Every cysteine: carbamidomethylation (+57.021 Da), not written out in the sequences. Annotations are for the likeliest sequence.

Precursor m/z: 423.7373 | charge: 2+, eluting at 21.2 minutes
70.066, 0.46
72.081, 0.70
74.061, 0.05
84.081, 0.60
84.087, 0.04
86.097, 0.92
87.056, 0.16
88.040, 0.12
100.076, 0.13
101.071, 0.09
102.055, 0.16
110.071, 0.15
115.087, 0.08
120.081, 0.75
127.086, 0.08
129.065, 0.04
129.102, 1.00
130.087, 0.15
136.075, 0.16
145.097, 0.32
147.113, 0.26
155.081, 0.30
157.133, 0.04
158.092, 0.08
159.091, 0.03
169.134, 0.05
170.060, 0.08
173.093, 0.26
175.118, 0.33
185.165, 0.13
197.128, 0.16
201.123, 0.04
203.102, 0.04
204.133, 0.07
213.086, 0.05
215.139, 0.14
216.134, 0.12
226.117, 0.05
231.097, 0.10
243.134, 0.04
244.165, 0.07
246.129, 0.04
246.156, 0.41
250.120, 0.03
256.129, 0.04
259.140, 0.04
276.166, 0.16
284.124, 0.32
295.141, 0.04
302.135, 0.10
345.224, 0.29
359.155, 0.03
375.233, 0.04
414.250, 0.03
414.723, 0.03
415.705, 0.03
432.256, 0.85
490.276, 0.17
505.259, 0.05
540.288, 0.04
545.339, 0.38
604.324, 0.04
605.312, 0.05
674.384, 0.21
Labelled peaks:
V immonium	72.081
T immonium	74.061
L/I immonium	86.097
E immonium	102.055
a2	145.097
b2-H2O	155.081
y1-NH3	158.092
b2	173.093
y1	175.118
VT internal	201.123
TE-CO internal	203.102
TE-H2O internal	213.086
EI-CO internal	215.139
TE internal	231.097
EI internal	243.134
y2-NH3	259.140
y2	276.166
b3-H2O	284.124
b3	302.135
y3	375.233
y4	432.256
y5	545.339
y6	674.384
Candidate: ATEIGVTR, 0.99
Mods: none; Molecular formula: C35H63N11O13; Matched intensity: 47%; Backbone bonds with an ion: 6 of 7; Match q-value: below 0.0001; Source protein: Chitin-binding type-2 domain-containing protein (100122740, A0A7M7HDI1); Location: 65-72; Protein's organism: Nasonia vitripennis; Precursor neutral mass: 845.460 Da; Residues the ladder does not order: A1-T2

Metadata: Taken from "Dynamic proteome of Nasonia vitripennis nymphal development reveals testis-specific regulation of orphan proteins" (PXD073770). The sample analysed here came from Nasonia vitripennis. Proteins were cut into peptides with trypsin. The peptides were measured on Q Exactive HF.